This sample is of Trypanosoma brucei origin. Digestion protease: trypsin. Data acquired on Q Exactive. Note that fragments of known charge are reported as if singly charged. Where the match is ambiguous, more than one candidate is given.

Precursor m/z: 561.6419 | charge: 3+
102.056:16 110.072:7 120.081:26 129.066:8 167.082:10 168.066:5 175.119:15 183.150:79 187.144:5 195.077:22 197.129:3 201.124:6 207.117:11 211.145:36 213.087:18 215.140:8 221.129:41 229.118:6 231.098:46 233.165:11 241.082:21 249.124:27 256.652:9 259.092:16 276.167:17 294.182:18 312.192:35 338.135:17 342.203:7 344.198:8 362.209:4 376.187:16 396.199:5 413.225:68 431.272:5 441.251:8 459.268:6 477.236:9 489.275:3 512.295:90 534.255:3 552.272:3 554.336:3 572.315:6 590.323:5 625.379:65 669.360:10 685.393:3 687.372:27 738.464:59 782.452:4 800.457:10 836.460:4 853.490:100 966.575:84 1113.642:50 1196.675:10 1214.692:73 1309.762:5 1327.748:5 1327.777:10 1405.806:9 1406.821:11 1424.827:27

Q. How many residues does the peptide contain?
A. 14 amino acid residues.

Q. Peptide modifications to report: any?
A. No, none to report.

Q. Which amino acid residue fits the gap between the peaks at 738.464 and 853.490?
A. The match is aspartate (D): gap 115.026, residue mass 115.027.

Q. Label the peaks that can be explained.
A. y7 at 853.490, y4 at 512.295, y8 at 966.575, int(PL-CO) at 183.150, y10 at 1214.692, y3 at 413.225, y5 at 625.379, y6 at 738.464, y9 at 1113.642, a2 at 231.098, int(TF-CO) at 221.129, int(PL) at 211.145, int(PLT) at 312.192, y12 at 1424.827, int(TF) at 249.124, int(PLTFLD) at 687.372, Imm-F at 120.081, b2-H2O at 241.082, int(PLT-H2O) at 294.182, y2 at 276.167, b3-H2O at 338.135, a1 at 102.056, b2 at 259.092, int(FLD) at 376.187, y1 at 175.119, y3++ at 207.117, y12-H2O at 1406.821, y11 at 1327.777, y10-H2O at 1196.675, int(TFLD) at 477.236, y4++ at 256.652, int(LTF-H2O) at 344.198, int(LT) at 215.140, int(LDL) at 342.203, Imm-H at 110.072, int(LD) at 229.118, int(LD-CO) at 201.124, y3-NH3 at 396.199, y11-H2O at 1309.762, int(LT-CO) at 187.144, y7-NH3 at 836.460, int(LTF) at 362.209, int(FLDL) at 489.275, b5-H2O at 552.272, int(LT-H2O) at 197.129

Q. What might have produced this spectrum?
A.
- EEPLTFLDLLVHTR (prob. 99%)